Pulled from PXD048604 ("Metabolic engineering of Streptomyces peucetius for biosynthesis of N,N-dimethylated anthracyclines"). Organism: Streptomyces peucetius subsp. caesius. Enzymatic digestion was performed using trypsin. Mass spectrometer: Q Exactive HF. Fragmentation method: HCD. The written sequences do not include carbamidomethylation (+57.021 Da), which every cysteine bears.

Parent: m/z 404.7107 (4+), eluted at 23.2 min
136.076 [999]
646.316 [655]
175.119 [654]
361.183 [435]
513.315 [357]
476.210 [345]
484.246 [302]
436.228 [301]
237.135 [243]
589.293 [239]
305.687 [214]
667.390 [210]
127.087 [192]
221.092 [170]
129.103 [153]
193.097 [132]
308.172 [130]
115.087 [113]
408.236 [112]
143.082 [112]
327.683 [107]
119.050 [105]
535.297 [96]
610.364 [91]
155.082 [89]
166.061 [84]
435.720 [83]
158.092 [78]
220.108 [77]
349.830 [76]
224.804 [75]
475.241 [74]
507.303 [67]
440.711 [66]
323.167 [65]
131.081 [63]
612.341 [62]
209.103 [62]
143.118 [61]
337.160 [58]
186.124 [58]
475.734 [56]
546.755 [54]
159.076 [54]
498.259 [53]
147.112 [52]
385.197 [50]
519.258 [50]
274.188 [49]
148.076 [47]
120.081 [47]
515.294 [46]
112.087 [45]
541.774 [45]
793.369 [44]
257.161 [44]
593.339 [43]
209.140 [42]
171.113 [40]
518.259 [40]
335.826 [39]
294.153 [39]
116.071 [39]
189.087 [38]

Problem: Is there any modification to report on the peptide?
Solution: Modifications to report: none.

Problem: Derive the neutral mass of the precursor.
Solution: From (m/z − 1.00728) × 4 we get 1614.814 Da.

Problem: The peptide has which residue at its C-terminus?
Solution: R, arginine.

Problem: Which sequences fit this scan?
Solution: VHAAGVNPTDRWHR
Estimated probability: 99%

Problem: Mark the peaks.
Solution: 175.119: y1+ +R, 498.259: y3+ +WH, 327.683: y4++ +R, 385.197: y5++ +D, 435.720: y6++ +T, 484.246: y7++ +P, 323.167: y7+++, 361.183: y8+++ +N, 237.135: b2+ +VH, 308.172: b3+ +A, 436.228: b5+ +AG, 535.297: b6+ +V, 158.092: y1-NH3+, 475.241: y7-H2O++, 475.734: y7-NH3++, 646.316: y11-NH3++, 209.140: a2+, 408.236: a5+, 507.303: a6+, 337.160: HAAG internal, 112.087: immonium R-NH3

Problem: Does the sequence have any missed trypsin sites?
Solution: The enzyme failed to cut after R11, giving a count of 1.

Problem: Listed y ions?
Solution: y1, y3, y4, y5, y6, y7 and y8.

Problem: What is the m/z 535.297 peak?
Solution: The identity of the m/z 535.297 peak is b6+: the first 6 residues (VHAAGV), charge 1+.